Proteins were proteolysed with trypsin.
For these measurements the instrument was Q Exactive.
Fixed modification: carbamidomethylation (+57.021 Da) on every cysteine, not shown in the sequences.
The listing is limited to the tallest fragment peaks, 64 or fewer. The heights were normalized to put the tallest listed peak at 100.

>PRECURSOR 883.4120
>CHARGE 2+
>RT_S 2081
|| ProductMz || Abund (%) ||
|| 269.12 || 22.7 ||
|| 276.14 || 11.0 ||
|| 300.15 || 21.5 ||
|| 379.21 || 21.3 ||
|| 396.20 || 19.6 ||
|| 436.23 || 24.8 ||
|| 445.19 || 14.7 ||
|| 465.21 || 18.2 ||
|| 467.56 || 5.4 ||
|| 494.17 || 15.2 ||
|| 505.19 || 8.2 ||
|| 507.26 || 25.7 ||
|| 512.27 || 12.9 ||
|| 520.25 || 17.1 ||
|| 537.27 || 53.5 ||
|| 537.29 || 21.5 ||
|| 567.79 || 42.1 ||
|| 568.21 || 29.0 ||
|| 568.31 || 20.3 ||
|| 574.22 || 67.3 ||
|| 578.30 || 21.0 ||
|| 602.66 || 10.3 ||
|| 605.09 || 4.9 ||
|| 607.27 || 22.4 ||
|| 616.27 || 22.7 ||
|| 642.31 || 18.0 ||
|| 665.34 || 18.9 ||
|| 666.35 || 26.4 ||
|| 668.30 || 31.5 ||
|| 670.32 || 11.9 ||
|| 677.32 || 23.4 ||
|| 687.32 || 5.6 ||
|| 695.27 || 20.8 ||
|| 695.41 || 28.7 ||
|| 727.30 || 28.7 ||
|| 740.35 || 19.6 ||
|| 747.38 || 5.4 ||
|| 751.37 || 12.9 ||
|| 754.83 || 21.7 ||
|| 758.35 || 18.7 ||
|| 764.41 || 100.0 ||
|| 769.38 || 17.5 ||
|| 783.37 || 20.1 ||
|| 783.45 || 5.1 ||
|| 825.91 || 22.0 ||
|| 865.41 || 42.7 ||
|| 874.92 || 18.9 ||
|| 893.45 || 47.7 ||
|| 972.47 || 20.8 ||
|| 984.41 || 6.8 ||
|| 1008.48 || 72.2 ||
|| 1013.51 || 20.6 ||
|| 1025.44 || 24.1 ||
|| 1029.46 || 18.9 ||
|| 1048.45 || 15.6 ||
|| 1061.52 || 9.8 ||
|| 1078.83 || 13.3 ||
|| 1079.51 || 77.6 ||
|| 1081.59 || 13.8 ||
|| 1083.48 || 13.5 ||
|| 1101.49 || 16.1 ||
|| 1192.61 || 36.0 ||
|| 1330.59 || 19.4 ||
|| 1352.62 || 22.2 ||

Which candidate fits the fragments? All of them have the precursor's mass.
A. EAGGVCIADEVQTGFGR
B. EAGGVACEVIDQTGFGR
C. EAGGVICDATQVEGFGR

Option A.

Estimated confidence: 99%
Fragment matches: y7+ 764.41; y10+ 1079.51; y9+ 1008.48; b6+ 574.22; y5+ 537.27; y8+ 893.45; y11+ 1192.61; y12-NH3++ 668.30; y4+ 436.23; y12+ 1352.62; int. IAD 300.15; y3+ 379.21; y15++ 783.37; b8-H2O+ 740.35; b13+ 1330.59; y6+ 665.34; b8+ 758.35; y5-NH3+ 520.25; b11+ 1101.49; b11-H2O+ 1083.48; y10-H2O+ 1061.52; b10-H2O+ 984.41; b7+ 687.32; y7-NH3+ 747.38